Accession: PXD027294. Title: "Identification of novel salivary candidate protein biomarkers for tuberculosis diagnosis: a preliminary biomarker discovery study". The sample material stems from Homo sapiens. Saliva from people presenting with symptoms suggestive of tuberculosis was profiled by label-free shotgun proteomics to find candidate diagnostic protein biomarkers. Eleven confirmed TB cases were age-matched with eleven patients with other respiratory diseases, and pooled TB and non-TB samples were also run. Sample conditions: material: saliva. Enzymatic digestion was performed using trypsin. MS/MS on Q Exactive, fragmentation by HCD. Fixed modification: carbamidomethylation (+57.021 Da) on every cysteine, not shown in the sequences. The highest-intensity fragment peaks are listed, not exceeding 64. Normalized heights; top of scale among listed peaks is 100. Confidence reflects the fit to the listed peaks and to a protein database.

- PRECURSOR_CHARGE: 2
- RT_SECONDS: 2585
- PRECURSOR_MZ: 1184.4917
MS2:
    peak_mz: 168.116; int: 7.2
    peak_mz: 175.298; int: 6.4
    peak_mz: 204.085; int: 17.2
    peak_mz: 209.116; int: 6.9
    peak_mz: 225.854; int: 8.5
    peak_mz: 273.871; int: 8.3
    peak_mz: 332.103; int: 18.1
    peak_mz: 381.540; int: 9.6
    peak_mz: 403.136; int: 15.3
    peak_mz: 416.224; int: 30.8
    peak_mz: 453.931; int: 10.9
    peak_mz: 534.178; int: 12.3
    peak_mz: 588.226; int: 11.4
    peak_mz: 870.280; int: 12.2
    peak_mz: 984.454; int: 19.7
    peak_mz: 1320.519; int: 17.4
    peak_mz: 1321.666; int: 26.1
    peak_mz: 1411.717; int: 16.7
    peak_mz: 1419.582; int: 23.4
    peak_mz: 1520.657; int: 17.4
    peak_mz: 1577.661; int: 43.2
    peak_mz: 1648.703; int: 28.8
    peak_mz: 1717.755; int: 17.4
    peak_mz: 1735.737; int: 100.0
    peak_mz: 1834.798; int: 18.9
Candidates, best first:
#1 MCGNAVSAGTSSTCGSYFNPGSR	fairly confident, 90%
Formula: C94H146N30O36S3 | Precursor mass error: +0.4 ppm | Matched intensity: 65% | Backbone bonds with an ion: 8 of 22 | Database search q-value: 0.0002 | Residues the ladder does not order: M1-A5, S11-C14, G15-N19, P20-R23
Peak assignments:
- 332.103: int CGN
- 403.136: int CGNA
- 416.224: y4
- 534.178: b5
- 984.454: y9
- 1419.582: y13
- 1520.657: y14
- 1577.661: y15
- 1648.703: y16
- 1735.737: y17
- 1834.798: y18